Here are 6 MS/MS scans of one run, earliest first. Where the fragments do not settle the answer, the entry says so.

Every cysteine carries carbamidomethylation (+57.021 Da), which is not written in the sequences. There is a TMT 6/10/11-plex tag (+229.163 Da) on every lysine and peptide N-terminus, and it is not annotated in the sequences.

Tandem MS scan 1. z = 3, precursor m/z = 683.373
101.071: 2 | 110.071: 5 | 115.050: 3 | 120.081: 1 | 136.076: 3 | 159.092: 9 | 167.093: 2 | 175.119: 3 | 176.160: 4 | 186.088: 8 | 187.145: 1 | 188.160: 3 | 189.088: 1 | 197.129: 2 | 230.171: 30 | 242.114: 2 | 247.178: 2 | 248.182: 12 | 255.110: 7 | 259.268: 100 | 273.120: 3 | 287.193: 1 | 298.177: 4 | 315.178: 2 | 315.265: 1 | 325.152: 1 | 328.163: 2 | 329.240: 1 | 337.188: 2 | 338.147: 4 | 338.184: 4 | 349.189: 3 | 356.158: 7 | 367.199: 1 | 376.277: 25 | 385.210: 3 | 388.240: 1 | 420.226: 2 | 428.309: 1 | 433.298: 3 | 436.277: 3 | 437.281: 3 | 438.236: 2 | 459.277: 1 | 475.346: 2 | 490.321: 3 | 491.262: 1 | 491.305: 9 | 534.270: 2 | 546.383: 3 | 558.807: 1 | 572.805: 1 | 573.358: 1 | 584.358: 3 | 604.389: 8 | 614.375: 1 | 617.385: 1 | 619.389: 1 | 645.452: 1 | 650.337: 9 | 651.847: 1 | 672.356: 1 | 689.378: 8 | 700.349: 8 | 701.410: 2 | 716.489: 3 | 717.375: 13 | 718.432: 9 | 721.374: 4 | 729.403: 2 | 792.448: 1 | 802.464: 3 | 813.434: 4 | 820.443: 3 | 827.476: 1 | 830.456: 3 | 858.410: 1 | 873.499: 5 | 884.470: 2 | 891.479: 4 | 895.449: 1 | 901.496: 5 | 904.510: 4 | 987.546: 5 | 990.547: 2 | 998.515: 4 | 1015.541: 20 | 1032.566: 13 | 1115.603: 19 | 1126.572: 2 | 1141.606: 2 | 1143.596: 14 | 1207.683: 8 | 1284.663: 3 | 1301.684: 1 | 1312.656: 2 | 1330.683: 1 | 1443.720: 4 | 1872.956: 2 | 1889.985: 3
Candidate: DRSEIANQWNLDK with an M+1 precursor
How sure: 99%
Lower-ranked matches: none close
Formula: C83[13C]8H145N23[15N]2O28; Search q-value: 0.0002; Protein: Glycerol kinase (glpK, P18157)
Interpreted peaks:
230.171	intact tag
376.277	y1
1015.541	b7
1115.603	a8
1143.596	b8
717.375	b4
1032.566	y6
718.432	y4
491.305	y2
159.092	immonium W
689.378	a4
604.389	y3
700.349	b4-NH3
987.546	a7
873.499	a6
901.496	b6
998.515	b7-NH3
813.434	b5-NH3
1443.720	b10
904.510	y5
830.456	b5
802.464	a5
101.071	immonium Q
884.470	b6-NH3
701.410	y4-NH3
1312.656	b9-NH3
1126.572	b8-NH3

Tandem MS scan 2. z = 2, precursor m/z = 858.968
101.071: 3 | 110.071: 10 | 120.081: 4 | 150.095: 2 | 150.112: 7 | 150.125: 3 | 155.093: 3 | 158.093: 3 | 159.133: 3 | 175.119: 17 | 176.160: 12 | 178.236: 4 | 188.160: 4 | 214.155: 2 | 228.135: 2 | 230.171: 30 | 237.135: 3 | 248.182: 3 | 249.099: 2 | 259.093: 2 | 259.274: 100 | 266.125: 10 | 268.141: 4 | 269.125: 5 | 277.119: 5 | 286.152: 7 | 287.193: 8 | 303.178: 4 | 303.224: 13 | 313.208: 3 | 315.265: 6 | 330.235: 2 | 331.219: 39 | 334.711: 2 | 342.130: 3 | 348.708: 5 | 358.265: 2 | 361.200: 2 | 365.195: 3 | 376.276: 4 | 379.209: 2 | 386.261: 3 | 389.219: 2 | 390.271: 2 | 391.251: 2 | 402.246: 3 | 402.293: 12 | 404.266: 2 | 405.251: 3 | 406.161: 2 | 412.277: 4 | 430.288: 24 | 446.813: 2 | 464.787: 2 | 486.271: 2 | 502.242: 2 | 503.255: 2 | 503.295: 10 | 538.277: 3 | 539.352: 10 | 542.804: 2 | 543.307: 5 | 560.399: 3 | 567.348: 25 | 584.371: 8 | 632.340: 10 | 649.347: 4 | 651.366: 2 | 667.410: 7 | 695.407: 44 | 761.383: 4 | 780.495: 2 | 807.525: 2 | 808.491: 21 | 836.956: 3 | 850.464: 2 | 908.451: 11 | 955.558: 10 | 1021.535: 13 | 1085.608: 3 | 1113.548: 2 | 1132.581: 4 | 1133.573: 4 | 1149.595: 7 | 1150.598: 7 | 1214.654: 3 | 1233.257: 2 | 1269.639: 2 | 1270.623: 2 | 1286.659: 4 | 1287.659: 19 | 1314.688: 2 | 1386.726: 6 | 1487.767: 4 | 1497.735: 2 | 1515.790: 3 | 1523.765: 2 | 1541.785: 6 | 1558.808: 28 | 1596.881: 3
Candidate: TVHQLFEETVQR with an M+1 precursor
How sure: 99%
Lower-ranked matches: none close
Formula: C73[13C]4H123N20[15N]O23; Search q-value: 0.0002; Protein: Surfactin synthase subunit 2 (srfAB, Q04747)
Interpreted peaks:
695.407	b4
331.219	b1
230.171	intact tag
567.348	b3
430.288	b2
808.491	b5
1287.659	y10 M+1
175.119	y1
1021.535	y8
303.224	a1
402.293	a2
908.451	y7
955.558	b6
110.071	immonium H
503.295	y4
266.125	HQ internal
632.340	y5
539.352	a3
1150.598	y9 M+1
1149.595	y9
667.410	a4
286.152	y2-NH3
543.307	b7++ M+1
277.119	FE internal
412.277	b2-H2O
761.383	y6
120.081	immonium F
303.178	y2
1286.659	y10
237.135	VH internal
402.246	y3
158.093	y1-NH3
365.195	VHQ internal
101.071	immonium Q
379.209	HQL internal
542.804	b7++
389.219	QLF internal
780.495	a5
406.161	FEE internal
1314.688	b9
228.135	VQ internal
259.093	EE internal
486.271	y4-NH3

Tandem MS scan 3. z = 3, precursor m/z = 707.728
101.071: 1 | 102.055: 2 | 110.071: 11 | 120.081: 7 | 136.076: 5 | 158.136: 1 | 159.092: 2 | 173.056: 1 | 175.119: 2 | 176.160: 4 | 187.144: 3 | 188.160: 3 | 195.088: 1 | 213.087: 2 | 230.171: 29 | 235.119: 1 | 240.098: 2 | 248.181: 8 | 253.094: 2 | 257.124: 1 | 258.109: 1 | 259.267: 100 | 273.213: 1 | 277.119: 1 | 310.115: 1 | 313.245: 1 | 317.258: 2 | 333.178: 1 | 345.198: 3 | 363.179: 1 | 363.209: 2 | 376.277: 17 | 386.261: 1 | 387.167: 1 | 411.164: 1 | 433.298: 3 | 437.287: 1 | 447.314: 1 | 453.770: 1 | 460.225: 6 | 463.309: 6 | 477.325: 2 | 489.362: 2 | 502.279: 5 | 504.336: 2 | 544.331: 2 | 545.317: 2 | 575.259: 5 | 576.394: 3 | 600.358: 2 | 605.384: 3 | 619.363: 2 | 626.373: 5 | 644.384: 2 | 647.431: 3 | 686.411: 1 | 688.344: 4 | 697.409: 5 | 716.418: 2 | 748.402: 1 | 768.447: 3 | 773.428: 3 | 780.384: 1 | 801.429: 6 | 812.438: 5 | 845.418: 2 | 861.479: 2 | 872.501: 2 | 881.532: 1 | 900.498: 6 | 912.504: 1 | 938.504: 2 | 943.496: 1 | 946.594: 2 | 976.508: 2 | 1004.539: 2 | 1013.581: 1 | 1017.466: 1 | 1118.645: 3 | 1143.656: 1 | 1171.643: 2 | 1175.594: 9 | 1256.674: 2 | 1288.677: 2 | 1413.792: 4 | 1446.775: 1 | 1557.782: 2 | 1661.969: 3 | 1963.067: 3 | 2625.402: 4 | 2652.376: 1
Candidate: DN[Deamidated]AKDGDLWASIK
How sure: 99%
Lower-ranked matches: none close
Formula: C86[13C]12H156N19[15N]3O29; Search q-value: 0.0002; Protein: L-cystine-binding protein TcyA (tcyA, P42199)
Interpreted peaks:
230.171	intact tag
376.277	y1
1175.594	b7
460.225	b2
502.279	b5++
576.394	y3
647.431	y4
345.198	b1
1661.969	y11
1118.645	y8
489.362	y2
1288.677	b8
946.594	y6
159.092	immonium W

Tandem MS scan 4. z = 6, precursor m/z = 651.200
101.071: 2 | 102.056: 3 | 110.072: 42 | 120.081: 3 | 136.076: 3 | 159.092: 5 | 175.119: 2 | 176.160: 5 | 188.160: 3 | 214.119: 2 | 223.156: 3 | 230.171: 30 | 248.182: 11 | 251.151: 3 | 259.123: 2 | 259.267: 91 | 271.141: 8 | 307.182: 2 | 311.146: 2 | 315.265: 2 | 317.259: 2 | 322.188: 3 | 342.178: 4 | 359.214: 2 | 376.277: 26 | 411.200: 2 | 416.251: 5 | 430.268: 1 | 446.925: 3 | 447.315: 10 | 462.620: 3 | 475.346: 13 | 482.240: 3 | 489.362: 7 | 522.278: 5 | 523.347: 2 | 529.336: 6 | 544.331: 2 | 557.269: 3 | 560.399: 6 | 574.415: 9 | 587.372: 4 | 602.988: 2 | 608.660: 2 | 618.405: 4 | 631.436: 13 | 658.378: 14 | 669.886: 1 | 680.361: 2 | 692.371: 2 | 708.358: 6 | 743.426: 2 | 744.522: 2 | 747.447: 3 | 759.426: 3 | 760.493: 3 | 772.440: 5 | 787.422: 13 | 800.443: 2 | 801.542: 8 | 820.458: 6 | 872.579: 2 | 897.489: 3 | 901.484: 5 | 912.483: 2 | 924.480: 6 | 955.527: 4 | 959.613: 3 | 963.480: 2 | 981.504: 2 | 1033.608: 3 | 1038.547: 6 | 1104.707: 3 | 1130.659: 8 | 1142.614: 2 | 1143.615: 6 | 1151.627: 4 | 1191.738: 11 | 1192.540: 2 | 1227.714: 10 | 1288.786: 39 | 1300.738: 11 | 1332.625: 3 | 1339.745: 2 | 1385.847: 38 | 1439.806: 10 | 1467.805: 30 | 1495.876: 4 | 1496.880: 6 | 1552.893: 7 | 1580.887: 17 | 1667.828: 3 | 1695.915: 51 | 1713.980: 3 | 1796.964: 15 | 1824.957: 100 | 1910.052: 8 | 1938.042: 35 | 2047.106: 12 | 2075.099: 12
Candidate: WLEEHGKEIN[Deamidated]EIHIAEQPPSKEELK with an M+1 precursor
How sure: 80%
Lower-ranked matches: WLEEHGKEINEIHIAEQPPSKEELK with an M+2 precursor (confidence 10%)
Protein: Uncharacterized protein YusI (yusI, O32175)
Interpreted peaks for the first candidate:
1824.957	b11
1695.915	b10
110.072	immonium H
1288.786	y7
1385.847	y8
1938.042	b12
1467.805	b8
230.171	intact tag
376.277	y1
1580.887	b9
1796.964	a11
658.378	b3
787.422	b4
2047.106	a13
2075.099	b13
1191.738	y6
1439.806	a8
1910.052	a12
489.362	y2
1552.893	a9
529.336	b2
1496.880	y9-NH3
924.480	b5
159.092	immonium W
416.251	b1
587.372	y6-H2O++
618.405	y3
322.188	HIA internal
462.620	y8+++
1713.980	y11
1104.707	y5
223.156	IH-CO internal
747.447	y4
897.489	PPSKEE internal
102.056	immonium E
759.426	a4
446.925	b7+++
251.151	IH internal
981.504	b6
101.071	immonium Q
544.331	GKE internal
692.371	b13+++
669.886	b7++
430.268	y7+++

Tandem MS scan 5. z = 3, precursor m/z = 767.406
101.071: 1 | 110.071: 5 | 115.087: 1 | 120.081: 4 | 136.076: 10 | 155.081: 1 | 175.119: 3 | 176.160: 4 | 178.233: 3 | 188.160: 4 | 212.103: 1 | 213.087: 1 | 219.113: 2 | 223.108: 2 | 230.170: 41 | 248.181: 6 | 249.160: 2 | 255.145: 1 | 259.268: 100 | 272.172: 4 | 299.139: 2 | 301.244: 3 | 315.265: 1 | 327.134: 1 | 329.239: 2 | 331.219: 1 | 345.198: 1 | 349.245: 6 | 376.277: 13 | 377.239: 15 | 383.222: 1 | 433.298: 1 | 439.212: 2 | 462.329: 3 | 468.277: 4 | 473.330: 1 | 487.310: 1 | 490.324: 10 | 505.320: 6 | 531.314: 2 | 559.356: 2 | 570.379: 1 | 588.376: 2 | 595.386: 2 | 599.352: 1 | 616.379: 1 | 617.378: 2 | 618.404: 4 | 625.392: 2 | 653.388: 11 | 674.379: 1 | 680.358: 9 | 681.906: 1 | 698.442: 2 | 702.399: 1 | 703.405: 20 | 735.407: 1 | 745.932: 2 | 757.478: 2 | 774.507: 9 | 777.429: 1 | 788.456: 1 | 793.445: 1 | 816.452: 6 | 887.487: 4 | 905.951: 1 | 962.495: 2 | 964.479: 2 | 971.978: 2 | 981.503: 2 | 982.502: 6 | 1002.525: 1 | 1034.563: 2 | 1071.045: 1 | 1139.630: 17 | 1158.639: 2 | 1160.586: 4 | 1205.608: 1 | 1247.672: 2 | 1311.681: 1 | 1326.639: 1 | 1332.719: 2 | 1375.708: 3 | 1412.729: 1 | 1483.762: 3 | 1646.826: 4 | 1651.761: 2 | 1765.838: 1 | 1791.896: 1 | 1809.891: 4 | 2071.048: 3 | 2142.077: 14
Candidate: FIYYATGDSYDRIEK with an M+1 precursor
How sure: 99%
Lower-ranked matches: none close
Formula: C101[13C]8H161N21[15N]2O31; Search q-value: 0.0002; Protein: Chaperone protein HtpG (htpG, P46208)
Interpreted peaks:
230.170	intact tag
1139.630	y7
377.239	b1
376.277	y1
653.388	b3
136.076	immonium Y
490.324	b2
774.507	y4
349.245	a1
505.320	y2
816.452	b4
887.487	b5
618.404	y3
120.081	immonium F
1646.826	y12
1160.586	b8
1809.891	y13
1483.762	y11
462.329	a2
757.478	y4-NH3
625.392	a3
1311.681	y9
1412.729	y10
788.456	a4
487.310	y2-H2O

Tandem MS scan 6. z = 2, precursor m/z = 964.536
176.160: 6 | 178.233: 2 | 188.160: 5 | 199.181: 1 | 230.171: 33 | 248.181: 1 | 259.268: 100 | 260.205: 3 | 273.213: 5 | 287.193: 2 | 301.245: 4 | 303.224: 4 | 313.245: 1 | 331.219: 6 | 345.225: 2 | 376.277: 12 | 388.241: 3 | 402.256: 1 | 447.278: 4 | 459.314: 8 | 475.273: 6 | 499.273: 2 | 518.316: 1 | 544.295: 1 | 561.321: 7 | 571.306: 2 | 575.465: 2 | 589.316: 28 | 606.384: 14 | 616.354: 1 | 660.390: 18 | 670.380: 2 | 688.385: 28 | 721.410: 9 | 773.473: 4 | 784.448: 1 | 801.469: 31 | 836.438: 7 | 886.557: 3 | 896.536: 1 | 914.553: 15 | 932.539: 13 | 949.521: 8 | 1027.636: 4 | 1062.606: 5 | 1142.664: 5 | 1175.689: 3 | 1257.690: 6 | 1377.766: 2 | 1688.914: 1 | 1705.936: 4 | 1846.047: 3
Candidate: TGSNVLIIDDFM[Oxidation]K with an M+1 precursor
How sure: 99%
Lower-ranked matches: none close
Formula: C80[13C]8H145N17[15N]2O26S; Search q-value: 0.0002; Protein: Purine biosynthesis transcriptional repressor PurR (purR, P37551)
Interpreted peaks:
230.171	intact tag
801.469	b6
589.316	b4
688.385	b5
660.390	a5
914.553	b7
606.384	y3-CH4SO
376.277	y1
721.410	y4-CH4SO
459.314	y2-CH4SO
949.521	y6-CH4SO
561.321	a4
836.438	y5-CH4SO
475.273	b3
331.219	b1
1257.690	b10
1062.606	y7-CH4SO
1142.664	b9
303.224	a1
447.278	a3
773.473	a6
1027.636	b8
388.241	b2
1175.689	y8-CH4SO
886.557	a7
670.380	y3
571.306	b4-H2O
896.536	b7-H2O
784.448	b6-NH3

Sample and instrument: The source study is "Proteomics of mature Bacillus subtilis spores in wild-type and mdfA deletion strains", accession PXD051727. The sample was obtained from Bacillus subtilis PY79. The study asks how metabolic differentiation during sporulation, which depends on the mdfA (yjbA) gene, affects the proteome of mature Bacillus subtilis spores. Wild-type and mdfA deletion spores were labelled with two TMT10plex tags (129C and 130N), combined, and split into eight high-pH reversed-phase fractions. Sample conditions: strain: PY79; material: mature spores; extract: high pH reversed-phase peptide fraction; fraction: 4. Cleaved with trypsin. Source instrument: Orbitrap Fusion.